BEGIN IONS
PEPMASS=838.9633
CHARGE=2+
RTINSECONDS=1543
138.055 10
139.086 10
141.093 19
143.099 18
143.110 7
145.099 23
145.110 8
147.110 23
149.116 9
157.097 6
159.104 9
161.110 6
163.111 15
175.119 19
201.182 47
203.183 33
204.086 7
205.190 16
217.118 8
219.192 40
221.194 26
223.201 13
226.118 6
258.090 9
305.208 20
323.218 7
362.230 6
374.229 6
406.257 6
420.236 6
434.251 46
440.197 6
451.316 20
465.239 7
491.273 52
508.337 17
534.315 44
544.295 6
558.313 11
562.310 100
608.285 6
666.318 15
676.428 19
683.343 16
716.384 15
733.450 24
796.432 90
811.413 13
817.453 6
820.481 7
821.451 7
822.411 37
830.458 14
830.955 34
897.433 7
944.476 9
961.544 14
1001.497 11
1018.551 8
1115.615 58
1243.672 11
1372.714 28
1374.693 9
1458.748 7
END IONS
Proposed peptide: [iTRAQ8plex]-EGAPGPMGPAGK[iTRAQ8plex], 0.99
Mods: an iTRAQ 8-plex tag on the N-terminus and an iTRAQ 8-plex tag on K12
Formula: C59[13C]14H121N19[15N]2O21S
Matched intensity: 41%
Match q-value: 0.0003
Precursor neutral mass: 1675.912 Da
Residues the ladder does not order: P6-M7, P9-A10
Peak labels:
451.316	y1
508.337	y2
676.428	y4
733.450	y5
961.544	y7
1018.551	y8
1115.615	y9
558.313	y9 2+
1243.672	y11
434.251	b1
491.273	b2
562.310	b3
716.384	b5
944.476	b7
1001.497	b8
544.295	b3-H2O
406.257	a1
534.315	a3
830.458	precursor-NH3 2+
226.118	int(GAP)
440.197	int(PGPMG)

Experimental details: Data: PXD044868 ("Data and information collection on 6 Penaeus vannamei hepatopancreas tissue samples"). The specimen is from Penaeus vannamei. Recorded for this sample: material: hepatopancreas; treatment: white spot syndrome virus infection; time: 12 h post infection. Proteolytic enzyme: trypsin. Instrument of acquisition: Q Exactive HF.